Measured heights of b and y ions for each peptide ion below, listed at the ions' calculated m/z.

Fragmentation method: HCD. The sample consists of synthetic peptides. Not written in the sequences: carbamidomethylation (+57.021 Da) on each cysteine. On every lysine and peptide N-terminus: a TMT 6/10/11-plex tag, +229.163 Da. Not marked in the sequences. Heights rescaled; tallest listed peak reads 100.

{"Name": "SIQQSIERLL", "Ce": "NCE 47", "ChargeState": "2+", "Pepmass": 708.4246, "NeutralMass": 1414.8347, "ms2": [[132.10, 5, "y1"], [245.19, 9, "y2"], [317.20, 100, "b1"], [401.29, 49, "y3"], [430.29, 81, "b2"], [558.34, 99, "b3"], [586.34, 7, "b8++"], [643.41, 6, "y5"], [686.40, 55, "b4"], [730.45, 14, "y6"], [773.44, 63, "b5"], [858.50, 15, "y7"], [886.52, 9, "b6"], [986.56, 18, "y8"], [1015.56, 12, "b7"], [1099.65, 10, "y9"]]}

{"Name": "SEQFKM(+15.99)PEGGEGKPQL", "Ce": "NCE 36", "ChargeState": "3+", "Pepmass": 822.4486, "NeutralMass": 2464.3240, "ms2": [[260.16, 6, "y2"], [317.20, 21, "b1"], [357.21, 58, "y3"], [446.24, 37, "b2"], [539.82, 100, "b5++"], [574.30, 29, "b3"], [613.34, 45, "b6++"], [620.84, 10, "y10++"], [714.47, 10, "y4"], [721.37, 23, "b4"], [726.38, 19, "b8++"], [754.89, 3, "b9++"], [771.49, 37, "y5"], [783.41, 3, "b10++"], [847.93, 8, "b11++"], [872.99, 5, "y12++"], [876.44, 2, "b12++"], [900.54, 8, "y6"], [946.52, 19, "y13++"], [957.56, 16, "y7"], [1010.55, 5, "y14++"], [1014.58, 56, "y8"], [1055.07, 5, "b13++"], [1075.07, 3, "y15++"], [1078.63, 21, "b5"], [1143.62, 8, "y9"], [1167.62, 2, "b15++"], [1225.67, 5, "b6"], [1240.67, 63, "y10"], [1387.71, 6, "y11"]]}

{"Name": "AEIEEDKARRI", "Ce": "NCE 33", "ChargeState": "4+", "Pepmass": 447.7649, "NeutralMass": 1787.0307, "ms2": [[258.17, 3, "y4++"], [288.20, 3, "y2"], [291.54, 100, "y5+++"], [301.21, 12, "b1"], [329.88, 40, "y6+++"], [372.89, 63, "y7+++"], [415.91, 16, "y8+++"], [430.25, 81, "b2"], [436.80, 4, "y5++"], [453.60, 31, "y9+++"], [496.62, 5, "y10+++"], [500.95, 8, "b9+++"], [515.34, 5, "y4"], [543.33, 32, "b3"], [623.36, 5, "y8++"], [637.36, 2, "b7++"], [672.38, 28, "b4"], [679.90, 3, "y9++"], [744.42, 2, "y10++"], [750.92, 1, "b9++"], [801.42, 9, "b5"], [916.45, 19, "b6"]]}

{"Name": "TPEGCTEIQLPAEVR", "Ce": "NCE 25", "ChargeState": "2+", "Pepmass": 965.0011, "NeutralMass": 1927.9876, "ms2": [[175.12, 17, "y1"], [274.19, 34, "y2"], [331.22, 100, "b1"], [403.23, 1, "y3"], [557.31, 18, "b3"], [571.32, 27, "y5"], [614.33, 3, "b4"], [684.40, 7, "y6"], [774.37, 3, "b5"], [799.90, 26, "y14++"], [812.46, 8, "y7"], [875.41, 3, "b6"], [925.55, 12, "y8"], [1004.46, 9, "b7"], [1054.59, 3, "y9"], [1117.54, 6, "b8"], [1155.64, 3, "y10"], [1245.60, 8, "b9"], [1315.67, 2, "y11"], [1358.68, 14, "b10"], [1372.69, 9, "y12"], [1598.78, 28, "y14"], [1655.81, 6, "b13"], [1754.88, 2, "b14"]]}

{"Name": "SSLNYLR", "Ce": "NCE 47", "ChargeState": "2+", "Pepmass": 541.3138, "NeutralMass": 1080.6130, "ms2": [[175.12, 100, "y1"], [288.20, 11, "y2"], [317.20, 21, "b1"], [404.23, 69, "b2"], [451.27, 7, "y3"], [517.32, 56, "b3"], [565.31, 5, "y4"], [631.36, 99, "b4"], [678.39, 3, "y5"], [765.43, 5, "y6"], [794.42, 7, "b5"]]}

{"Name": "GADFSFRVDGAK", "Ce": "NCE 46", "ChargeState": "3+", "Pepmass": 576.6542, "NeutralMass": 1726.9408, "ms2": [[120.08, 83, "immonium F"], [287.19, 12, "b1"], [358.23, 10, "b2"], [376.28, 38, "y1"], [447.31, 10, "y2"], [473.26, 100, "b3"], [504.33, 62, "y3"], [505.77, 6, "b7++"], [554.82, 4, "y8++"], [612.81, 10, "b9++"], [619.36, 26, "y4"], [620.32, 29, "b4"], [628.35, 9, "y9++"], [707.36, 38, "b5"], [718.43, 15, "y5"], [854.42, 11, "b6"]]}

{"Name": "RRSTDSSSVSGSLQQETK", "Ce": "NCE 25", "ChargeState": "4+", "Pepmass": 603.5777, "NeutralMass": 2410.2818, "ms2": [[239.17, 4, "y2++"], [367.72, 10, "y4++"], [376.28, 35, "y1"], [423.24, 21, "b5++"], [431.75, 9, "y5++"], [450.57, 2, "b11+++"], [477.32, 82, "y2"], [479.58, 17, "b12+++"], [488.29, 1, "y6++"], [517.28, 11, "b13+++"], [559.96, 54, "b14+++"], [602.65, 39, "b15+++"], [606.37, 57, "y3"], [645.66, 43, "b16+++"], [646.84, 2, "b10++"], [675.35, 16, "b11++"], [679.35, 4, "b17+++"], [718.87, 70, "b12++"], [734.42, 49, "y4"], [775.41, 100, "b13++"], [783.91, 2, "y13++"], [839.44, 79, "b14++"], [862.48, 6, "y5"], [903.47, 13, "b15++"], [967.99, 3, "b16++"]]}

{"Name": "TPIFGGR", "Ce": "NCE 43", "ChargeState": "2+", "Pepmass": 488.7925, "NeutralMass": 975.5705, "ms2": [[175.12, 60, "y1"], [232.14, 9, "y2"], [289.16, 19, "y3"], [331.22, 100, "b1"], [428.27, 4, "b2"], [436.23, 30, "y4"], [541.35, 57, "b3"], [549.31, 15, "y5"], [646.37, 91, "y6"], [688.42, 9, "b4"], [745.44, 6, "b5"]]}

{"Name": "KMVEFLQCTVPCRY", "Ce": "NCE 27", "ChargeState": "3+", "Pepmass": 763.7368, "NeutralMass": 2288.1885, "ms2": [[182.08, 11, "y1"], [294.22, 10, "b1++"], [359.74, 7, "b2++"], [409.27, 21, "b3++"], [473.79, 56, "b4++"], [498.21, 6, "y3"], [547.33, 56, "b5++"], [595.27, 100, "y4"], [603.87, 75, "b6++"], [667.90, 98, "b7++"], [694.33, 19, "y5"], [747.91, 43, "b8++"], [795.38, 27, "y6"], [798.44, 51, "b9++"], [847.97, 52, "b10++"], [955.41, 38, "y7"], [1083.47, 36, "y8"], [1196.56, 12, "y9"], [1206.73, 12, "b6"], [1343.62, 12, "y10"]]}

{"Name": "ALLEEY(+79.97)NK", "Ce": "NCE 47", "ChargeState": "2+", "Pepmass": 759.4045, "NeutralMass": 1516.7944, "ms2": [[301.21, 100, "b1"], [376.28, 22, "y1"], [414.29, 66, "b2"], [490.32, 9, "y2"], [527.38, 26, "b3"], [656.42, 22, "b4"], [733.35, 4, "y3"], [785.46, 14, "b5"], [862.39, 1, "y4"], [1028.49, 2, "b6"]]}

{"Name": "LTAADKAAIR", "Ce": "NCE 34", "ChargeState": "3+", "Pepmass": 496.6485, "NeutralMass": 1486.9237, "ms2": [[175.12, 66, "y1"], [288.20, 3, "y2"], [343.25, 17, "b1"], [359.24, 2, "y3"], [394.27, 100, "y5++"], [430.28, 4, "y4"], [451.78, 3, "y6++"], [487.30, 6, "y7++"], [515.34, 10, "b3"], [522.82, 9, "y8++"], [529.83, 31, "b6++"], [565.35, 41, "b7++"], [573.35, 40, "y9++"], [586.38, 7, "b4"], [600.87, 92, "b8++"], [657.41, 54, "b9++"], [701.40, 33, "b5"]]}

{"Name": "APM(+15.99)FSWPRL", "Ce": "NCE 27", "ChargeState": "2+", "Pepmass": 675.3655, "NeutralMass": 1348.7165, "ms2": [[301.21, 100, "b1"], [385.26, 11, "y3"], [398.26, 2, "b2"], [525.27, 23, "y8++"], [571.34, 5, "y4"], [609.82, 35, "b8++"], [658.37, 5, "y5"], [692.36, 4, "b4"], [779.40, 7, "b5"], [805.44, 4, "y6"], [965.48, 19, "b6"], [1049.52, 40, "y8"]]}

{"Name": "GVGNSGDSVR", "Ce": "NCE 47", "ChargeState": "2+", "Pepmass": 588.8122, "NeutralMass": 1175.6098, "ms2": [[175.12, 100, "y1"], [274.19, 7, "y2"], [287.19, 20, "b1"], [361.22, 72, "y3"], [386.26, 18, "b2"], [443.28, 12, "b3"], [557.32, 21, "b4"], [620.30, 5, "y6"], [644.36, 6, "b5"], [734.34, 5, "y7"], [816.40, 32, "b7"], [890.43, 4, "y9"], [903.44, 7, "b8"]]}

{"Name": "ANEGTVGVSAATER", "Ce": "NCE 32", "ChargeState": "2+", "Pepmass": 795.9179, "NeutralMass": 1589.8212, "ms2": [[175.12, 100, "y1"], [301.21, 75, "b1"], [415.25, 25, "b2"], [544.29, 75, "b3"], [702.36, 50, "b5"], [790.41, 50, "y8"], [801.43, 50, "b6"], [858.45, 50, "b7"], [957.52, 50, "b8"], [1047.54, 75, "y11"], [1176.59, 25, "y12"], [1186.63, 25, "b11"], [1290.63, 75, "y13"], [1416.72, 50, "b13"]]}